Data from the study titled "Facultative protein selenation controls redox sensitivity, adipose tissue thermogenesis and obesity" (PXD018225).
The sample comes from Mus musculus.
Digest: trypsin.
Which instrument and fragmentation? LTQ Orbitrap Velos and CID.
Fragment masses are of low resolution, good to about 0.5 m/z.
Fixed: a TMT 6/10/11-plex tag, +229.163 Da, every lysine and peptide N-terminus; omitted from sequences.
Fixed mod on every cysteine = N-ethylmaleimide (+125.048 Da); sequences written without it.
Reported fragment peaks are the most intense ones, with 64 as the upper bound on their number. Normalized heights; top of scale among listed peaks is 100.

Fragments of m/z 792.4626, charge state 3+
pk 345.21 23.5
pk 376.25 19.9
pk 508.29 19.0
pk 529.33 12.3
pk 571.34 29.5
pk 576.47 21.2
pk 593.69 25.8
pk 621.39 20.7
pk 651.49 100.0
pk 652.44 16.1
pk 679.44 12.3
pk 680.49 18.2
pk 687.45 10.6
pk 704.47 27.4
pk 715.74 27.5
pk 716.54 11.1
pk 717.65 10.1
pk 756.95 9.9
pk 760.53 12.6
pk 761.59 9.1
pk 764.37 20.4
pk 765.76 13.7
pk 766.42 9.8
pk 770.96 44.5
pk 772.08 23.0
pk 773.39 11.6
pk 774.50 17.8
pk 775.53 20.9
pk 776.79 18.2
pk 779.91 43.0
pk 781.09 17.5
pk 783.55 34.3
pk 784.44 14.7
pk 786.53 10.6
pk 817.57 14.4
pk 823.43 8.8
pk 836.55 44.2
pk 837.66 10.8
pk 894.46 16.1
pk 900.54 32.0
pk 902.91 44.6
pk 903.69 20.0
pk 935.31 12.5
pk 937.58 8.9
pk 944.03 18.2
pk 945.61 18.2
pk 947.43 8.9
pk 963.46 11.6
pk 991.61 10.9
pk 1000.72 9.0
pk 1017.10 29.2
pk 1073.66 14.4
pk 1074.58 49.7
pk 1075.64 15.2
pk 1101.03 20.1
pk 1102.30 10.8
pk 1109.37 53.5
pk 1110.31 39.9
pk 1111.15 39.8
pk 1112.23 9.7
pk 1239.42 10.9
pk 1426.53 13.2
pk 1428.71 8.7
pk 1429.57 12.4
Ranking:
* ILDKEEDEQLQSLK (99%)
Mods: only the fixed ones; Calculated mass: 2374.3564 Da; Backbone bonds with an ion: 9 of 13; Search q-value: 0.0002; Precursor neutral mass: 2374.366 Da; Residues the ladder does not order: L2-D3, K4-D7
Fragment ions:
* 651.49 = b7++
* 1074.58 = y7
* 902.91 = y11++
* 770.96 = b9-H2O++
* 836.55 = b10++
* 779.91 = b9++
* 900.54 = b11++
* 571.34 = b3
* 1017.10 = y13++
* 704.47 = y4
* 576.47 = y3
* 376.25 = y1
* 944.03 = b12++
* 945.61 = y6
* 1075.64 = y7 isotope
* 817.57 = y5
* 991.61 = b13-H2O++
* 687.45 = y4-NH3
* 786.53 = parent-H2O+++
* 1000.72 = b13++